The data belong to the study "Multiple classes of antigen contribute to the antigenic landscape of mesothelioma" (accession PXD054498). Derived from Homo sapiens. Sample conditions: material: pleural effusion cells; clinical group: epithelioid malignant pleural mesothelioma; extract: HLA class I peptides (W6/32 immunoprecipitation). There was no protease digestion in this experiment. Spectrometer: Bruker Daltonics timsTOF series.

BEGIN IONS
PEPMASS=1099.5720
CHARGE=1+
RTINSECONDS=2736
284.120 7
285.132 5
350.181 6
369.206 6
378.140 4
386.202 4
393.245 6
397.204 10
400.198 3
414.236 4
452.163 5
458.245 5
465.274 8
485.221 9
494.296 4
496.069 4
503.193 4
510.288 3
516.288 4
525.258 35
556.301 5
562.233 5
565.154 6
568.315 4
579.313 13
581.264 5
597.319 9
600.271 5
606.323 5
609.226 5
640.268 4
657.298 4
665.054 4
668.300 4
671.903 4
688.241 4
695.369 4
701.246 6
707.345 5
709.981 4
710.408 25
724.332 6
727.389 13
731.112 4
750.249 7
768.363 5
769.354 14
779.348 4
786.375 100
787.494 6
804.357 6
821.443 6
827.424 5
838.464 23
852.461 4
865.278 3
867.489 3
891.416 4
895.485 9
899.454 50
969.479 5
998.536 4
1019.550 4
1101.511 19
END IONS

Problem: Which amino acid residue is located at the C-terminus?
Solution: Tryptophan, symbol W.

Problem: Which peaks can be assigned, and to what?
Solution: 284.12 is int. PGE; 397.20 is int. LPGE; 525.26 is int. PGEIQ; 579.31 is b(6)-H2O; 597.32 is b(6); 710.41 is b(7); 768.36 is y(7)-H2O; 769.35 is y(7)-NH3; 786.38 is y(7); 821.44 is b(8)-NH3; 838.46 is b(8); 867.49 is a(9); 895.49 is b(9); 899.45 is y(8); 998.54 is y(9)

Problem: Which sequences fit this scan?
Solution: TVLPGEIQGW, 99%

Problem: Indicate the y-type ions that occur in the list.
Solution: y7, y8 and y9.